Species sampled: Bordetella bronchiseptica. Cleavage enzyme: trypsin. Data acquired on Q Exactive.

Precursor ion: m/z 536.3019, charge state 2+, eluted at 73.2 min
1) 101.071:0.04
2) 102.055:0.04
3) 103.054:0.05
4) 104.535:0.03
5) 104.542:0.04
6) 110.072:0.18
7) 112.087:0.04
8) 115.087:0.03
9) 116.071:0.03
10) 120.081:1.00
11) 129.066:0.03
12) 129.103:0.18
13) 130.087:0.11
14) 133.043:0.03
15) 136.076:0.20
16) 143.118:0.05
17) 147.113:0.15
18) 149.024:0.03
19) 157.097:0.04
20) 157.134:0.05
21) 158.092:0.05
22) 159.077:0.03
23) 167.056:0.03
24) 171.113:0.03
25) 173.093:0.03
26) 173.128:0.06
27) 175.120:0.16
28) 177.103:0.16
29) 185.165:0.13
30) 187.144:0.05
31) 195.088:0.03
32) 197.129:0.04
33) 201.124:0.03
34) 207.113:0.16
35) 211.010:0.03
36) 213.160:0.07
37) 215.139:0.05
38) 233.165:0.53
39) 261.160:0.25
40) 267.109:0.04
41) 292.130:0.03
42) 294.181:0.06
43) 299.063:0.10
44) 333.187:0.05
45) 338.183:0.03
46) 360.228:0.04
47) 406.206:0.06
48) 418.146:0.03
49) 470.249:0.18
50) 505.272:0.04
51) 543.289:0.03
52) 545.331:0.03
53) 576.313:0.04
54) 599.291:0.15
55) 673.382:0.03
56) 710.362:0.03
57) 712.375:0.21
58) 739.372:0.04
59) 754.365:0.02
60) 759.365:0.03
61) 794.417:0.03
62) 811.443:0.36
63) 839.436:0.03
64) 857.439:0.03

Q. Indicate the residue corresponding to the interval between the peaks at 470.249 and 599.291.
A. A difference of 129.042 is observed; it matches glutamate (E), residue mass 129.043.

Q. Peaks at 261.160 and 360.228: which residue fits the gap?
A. The interval measures 99.068 and matches valine (V), residue mass 99.068.

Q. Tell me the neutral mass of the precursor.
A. With 1.00728 as the proton mass, (m/z − 1.00728) × 2 = 1070.589 Da.

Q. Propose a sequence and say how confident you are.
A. FIVIEHGTR
Est. probability: 99%

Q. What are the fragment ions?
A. imm(E) at 102.055, imm(H) at 110.072, imm(R-NH3) at 112.087, imm(F) at 120.081, y1-NH3 at 158.092, int(GT) at 159.077, y1 at 175.120, int(IV-CO) at 185.165, int(HG) at 195.088, int(IV) at 213.160, a2 at 233.165, b2 at 261.160, int(EH) at 267.109, y3 at 333.187, b3 at 360.228, y4 at 470.249, y5 at 599.291, y6 at 712.375, y7-NH3 at 794.417, y7 at 811.443

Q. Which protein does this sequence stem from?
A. Glyoxalase-like domain protein (L490_0933, A0ABR4RG90), residues 164 to 172.

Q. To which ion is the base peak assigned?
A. You are looking at imm(F) at m/z 120.081, which corresponds to the immonium ion of phenylalanine.

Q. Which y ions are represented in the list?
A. y1, y3, y4, y5, y6 and y7.